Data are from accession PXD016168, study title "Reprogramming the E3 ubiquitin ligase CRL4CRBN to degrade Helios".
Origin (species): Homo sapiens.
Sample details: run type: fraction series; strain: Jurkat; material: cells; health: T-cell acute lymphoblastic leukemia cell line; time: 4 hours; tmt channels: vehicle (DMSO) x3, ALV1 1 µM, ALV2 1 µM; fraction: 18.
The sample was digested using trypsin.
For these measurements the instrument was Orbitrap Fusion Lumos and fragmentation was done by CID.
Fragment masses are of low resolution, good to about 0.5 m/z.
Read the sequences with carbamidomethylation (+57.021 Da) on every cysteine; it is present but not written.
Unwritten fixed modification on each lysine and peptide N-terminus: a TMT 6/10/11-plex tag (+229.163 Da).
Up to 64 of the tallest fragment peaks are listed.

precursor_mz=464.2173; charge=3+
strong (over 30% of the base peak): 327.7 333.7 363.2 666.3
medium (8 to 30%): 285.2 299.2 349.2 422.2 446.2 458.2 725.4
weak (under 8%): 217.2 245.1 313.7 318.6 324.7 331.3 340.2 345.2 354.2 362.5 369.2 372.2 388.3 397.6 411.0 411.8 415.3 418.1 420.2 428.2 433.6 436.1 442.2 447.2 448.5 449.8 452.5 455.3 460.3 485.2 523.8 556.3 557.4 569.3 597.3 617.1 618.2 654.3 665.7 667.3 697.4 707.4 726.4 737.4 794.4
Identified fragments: y3 +SCR = 422.2, y4^2 +F = 285.2, y5 +P = 666.3, y5^2 = 333.7, y6 +A = 737.4, y6^2 = 369.2, y7 +G = 794.4, y9^2 +DH = 523.8, b1 +D = 345.2, b2 +D = 460.3, b3 +H = 597.3, b3^2 = 299.2, b4 +G = 654.3, b4^2 = 327.7, b5 +A = 725.4, b5^2 = 363.2, b6^2 +P = 411.8, b5-18^2 = 354.2, y5 M+1 = 667.3, b5 M+1 = 726.4
Candidate peptides:
#1 DDHGAPFSCR (secure)
Modified residues: only the fixed ones
Precursor mass error: +0.2 ppm
Cleavages seen: 7 of 9
From protein: Intercellular adhesion molecule 3 (ICAM3, P32942)
Location: 182-191
Protein's organism: Homo sapiens
Precursor neutral mass: 1389.630 Da